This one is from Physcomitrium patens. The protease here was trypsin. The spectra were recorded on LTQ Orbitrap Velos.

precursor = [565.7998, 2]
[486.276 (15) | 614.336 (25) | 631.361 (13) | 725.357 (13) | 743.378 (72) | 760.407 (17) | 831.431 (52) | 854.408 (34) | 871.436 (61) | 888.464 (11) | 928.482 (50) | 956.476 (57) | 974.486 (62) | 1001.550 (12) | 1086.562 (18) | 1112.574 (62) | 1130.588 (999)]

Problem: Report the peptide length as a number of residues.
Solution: 9 residues in total.

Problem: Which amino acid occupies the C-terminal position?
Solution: R (arginine).

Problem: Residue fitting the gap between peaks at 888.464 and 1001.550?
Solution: The difference is 113.086, which corresponds to leucine or isoleucine (L/I), residue mass 113.084.

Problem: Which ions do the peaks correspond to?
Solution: 486.276: y4-NH3 | 614.336: y5-NH3 | 631.361: y5 | 743.378: y6-NH3 | 760.407: y6 | 871.436: y7-NH3 | 888.464: y7 | 928.482: a8 | 956.476: b8 | 1001.550: y8 | 1130.588: p

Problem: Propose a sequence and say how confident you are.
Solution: [+42.0106]-SLQEQATRR 99%

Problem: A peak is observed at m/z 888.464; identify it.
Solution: m/z 888.464 is labelled y7, which refers to the last 7 residues (QEQATRR), charge 1+.

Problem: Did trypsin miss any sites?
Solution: The sequence shows 1: after R8.

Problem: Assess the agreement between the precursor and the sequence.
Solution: That is an error of +0.9 ppm, since the calculated m/z is 565.7993.